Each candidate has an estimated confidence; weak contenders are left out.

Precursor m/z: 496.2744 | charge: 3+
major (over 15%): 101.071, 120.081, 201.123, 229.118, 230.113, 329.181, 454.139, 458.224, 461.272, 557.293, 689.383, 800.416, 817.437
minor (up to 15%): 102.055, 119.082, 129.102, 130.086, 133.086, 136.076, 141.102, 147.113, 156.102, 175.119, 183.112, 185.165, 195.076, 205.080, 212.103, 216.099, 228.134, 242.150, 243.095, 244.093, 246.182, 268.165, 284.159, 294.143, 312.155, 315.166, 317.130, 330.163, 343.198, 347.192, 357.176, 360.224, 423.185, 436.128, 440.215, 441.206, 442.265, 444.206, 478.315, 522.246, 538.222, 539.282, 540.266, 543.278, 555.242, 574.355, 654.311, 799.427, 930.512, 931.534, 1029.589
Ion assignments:
y1 +K	147.113
y2 +V	246.182
y3 +N	360.224
y4 +T	461.272
y5 +I	574.355
y6 +D	689.383
y7 +Q	817.437
y9 +VI	1029.589
b2 +DI	229.118
b3 +T	330.163
b4 +Q	458.224
b5 +V	557.293
y1-18	129.102
y1-17	130.086
y3-17	343.198
y7-18	799.427
y7-17	800.416
b3-18	312.155
b4-18	440.215
b5-18	539.282
b5-17	540.266
a2	201.123
TQ-18 internal	212.103
TN internal	216.099
QV internal	228.134
TQ internal	230.113
IQ internal	242.150
QD internal	244.093
TNV internal	315.166
TQV internal	329.181
IQD internal	357.176
ITQV internal	442.265
DITN internal	444.206
imm. Q	101.071
Ranking:
#1 DITQVIQDITNVK - 99%
Chemical formula: C64H111N17O23
Monoisotopic mass: 1485.8039 Da
Error: -1.7 ppm
Matched intensity: 78%
Bonds covered: 11 of 12
Protein's organism: Danio rerio
Neutral mass: 1485.801 Da
Stretches of unproven order: D1-I2

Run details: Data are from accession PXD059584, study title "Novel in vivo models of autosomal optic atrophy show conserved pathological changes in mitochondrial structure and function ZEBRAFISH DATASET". Organism: Danio rerio. The digesting enzyme was trypsin. Spectra from Q Exactive. The software merged each recognised isotope cluster into one peak at charge 1.